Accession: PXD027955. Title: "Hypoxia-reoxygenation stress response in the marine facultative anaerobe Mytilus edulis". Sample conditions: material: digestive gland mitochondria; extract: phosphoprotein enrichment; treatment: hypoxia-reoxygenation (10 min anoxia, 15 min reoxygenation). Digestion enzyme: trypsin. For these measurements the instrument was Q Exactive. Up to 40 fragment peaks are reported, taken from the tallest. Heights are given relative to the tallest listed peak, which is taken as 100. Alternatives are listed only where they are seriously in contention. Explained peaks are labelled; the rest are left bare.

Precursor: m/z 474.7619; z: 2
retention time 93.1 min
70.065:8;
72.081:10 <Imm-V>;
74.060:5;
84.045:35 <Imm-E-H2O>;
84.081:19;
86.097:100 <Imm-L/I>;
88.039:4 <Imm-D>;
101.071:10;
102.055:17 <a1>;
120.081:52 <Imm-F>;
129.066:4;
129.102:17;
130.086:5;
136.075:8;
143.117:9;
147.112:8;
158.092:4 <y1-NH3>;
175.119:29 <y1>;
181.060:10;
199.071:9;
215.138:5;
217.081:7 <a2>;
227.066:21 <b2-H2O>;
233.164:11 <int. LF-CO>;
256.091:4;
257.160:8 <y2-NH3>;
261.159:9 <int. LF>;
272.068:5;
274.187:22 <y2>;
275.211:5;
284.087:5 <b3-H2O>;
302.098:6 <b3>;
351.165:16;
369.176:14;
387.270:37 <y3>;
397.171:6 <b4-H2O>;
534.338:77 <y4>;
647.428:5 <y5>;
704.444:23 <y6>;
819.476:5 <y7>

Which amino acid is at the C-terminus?
Arginine, i.e. R.

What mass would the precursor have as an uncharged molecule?
947.509 Da, found by subtracting 1.00728 from the m/z and multiplying the difference by 2.

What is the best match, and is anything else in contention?
EDGLFLVR
Certainty: confident

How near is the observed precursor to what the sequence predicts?
That is an error of +1.7 ppm, since the calculated m/z is 474.7611.